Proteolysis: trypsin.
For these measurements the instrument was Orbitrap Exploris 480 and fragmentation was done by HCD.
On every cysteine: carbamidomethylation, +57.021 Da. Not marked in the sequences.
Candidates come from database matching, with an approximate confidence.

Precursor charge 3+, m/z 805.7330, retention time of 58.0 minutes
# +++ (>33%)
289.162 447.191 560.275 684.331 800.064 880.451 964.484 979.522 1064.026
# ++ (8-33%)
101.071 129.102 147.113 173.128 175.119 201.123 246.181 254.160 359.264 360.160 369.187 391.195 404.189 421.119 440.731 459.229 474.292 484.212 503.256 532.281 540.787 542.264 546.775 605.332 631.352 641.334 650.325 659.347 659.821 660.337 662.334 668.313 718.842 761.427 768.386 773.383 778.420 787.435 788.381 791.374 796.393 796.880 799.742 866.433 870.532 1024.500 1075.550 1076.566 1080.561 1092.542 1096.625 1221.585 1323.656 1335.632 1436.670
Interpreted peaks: 101.071 is immonium Q, 173.128 is int. SL-CO, 175.119 is y1, 201.123 is int. SL, 254.160 is b2, 289.162 is y2, 369.187 is b3, 391.195 is b7²⁺, 404.189 is y3, 440.731 is b8²⁺, 484.212 is b4, 503.256 is y4, 540.787 is b10²⁺, 546.775 is y9²⁺, 650.325 is y5, 662.334 is b12²⁺, 668.313 is y11²⁺, 684.331 is b6, 718.842 is y12²⁺, 778.420 is y6, 800.064 is parent-NH3³⁺, 866.433 is y15²⁺, 880.451 is b8, 964.484 is y8, 979.522 is b9, 1064.026 is b19²⁺, 1080.561 is b10, 1092.542 is y9, 1221.585 is y10, 1323.656 is b12, 1335.632 is y11, 1436.670 is y12
Best match: RPDDSLPVVTNEQGEKFVDNR (0.99)
Elemental formula: C102H163N31O37
Calculated monoisotopic mass: 2414.1826 Da
Precursor error: -2.3 ppm